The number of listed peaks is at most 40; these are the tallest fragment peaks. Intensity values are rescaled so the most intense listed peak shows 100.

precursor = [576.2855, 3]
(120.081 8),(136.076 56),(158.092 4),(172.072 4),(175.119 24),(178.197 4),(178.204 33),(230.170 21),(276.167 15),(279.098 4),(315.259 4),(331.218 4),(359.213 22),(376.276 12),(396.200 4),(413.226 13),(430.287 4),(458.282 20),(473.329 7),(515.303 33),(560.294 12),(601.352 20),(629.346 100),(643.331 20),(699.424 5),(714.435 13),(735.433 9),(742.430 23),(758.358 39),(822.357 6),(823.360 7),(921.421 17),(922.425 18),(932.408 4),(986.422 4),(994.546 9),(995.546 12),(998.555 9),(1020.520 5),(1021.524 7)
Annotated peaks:
- 175.119: y1+ +R
- 276.167: y2+ +T
- 413.226: y3+ +H
- 560.294: y4+ +F
- 822.357: y6+ +DM(ox)
- 359.213: b1+ +(tmt)-E
- 458.282: b2+ +V
- 515.303: b3+ +G
- 629.346: b4+ +N
- 742.430: b5+ +L
- 1020.520: b7+ +YD
- 158.092: y1-NH3+
- 396.200: y3-NH3+
- 643.331: y5-CH4SO+
- 758.358: y6-CH4SO+
- 921.421: y7-CH4SO+
- 331.218: a1+
- 430.287: a2+
- 601.352: a4+
- 714.435: a5+
- 172.072: int(GN)
- 279.098: int(YD)
- 120.081: F immonium
- 136.076: Y immonium
- 230.170: whole tag
- 922.425: y7-CH4SO+ 13C
Best candidate: (tmt)-EVGNLYDM(ox)FHTR
Confidence: 99%
Modifications: a TMT 6/10/11-plex tag on the N-terminus and oxidation on M8
Taxon: Mus musculus
Measured neutral mass: 1725.835 Da
Residues whose order the peaks leave open: none

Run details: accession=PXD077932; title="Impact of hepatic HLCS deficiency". In terms of species, the sample is from Mus musculus. The peptides come from proteins digested with trypsin. The instrument in this experiment was Orbitrap Fusion Lumos; ions were fragmented by HCD.